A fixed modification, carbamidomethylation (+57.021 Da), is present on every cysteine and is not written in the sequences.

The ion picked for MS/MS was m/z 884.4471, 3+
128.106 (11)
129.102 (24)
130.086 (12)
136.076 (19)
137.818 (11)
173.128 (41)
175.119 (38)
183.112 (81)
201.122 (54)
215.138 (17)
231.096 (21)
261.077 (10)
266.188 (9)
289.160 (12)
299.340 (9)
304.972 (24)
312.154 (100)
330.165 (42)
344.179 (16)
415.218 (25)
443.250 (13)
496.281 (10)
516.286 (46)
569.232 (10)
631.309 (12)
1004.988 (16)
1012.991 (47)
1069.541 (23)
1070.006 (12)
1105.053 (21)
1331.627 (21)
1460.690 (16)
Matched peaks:
312.15: b3-18
183.11: b2-18
201.12: b2
1012.99: y17^2+
516.29: y4
330.17: b3
173.13: a2
175.12: y1
415.22: internal TELA
1069.54: y18^2+
1105.05: y19^2+
1331.63: y11
231.10: internal TE
344.18: internal TEL
443.25: b4
631.31: y5
289.16: y2
496.28: b5-18
Rank 1: VTELALSVEHLQNQNSEKDQVNR [probable, 90%]
Modified residues: none; Calculated mass: 2650.3311 Da; Matched intensity: 76%; Cleavages seen: 10 of 22; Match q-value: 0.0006

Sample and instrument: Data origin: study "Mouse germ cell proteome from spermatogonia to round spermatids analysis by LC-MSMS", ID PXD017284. Sample source (organism): Mus musculus. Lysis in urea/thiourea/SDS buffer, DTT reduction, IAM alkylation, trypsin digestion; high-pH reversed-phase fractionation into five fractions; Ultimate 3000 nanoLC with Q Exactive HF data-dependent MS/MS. The sample: material: male germ cells; fraction: fraction 2. The protease here was trypsin. Fragmentation: HCD; instrument: Q Exactive HF.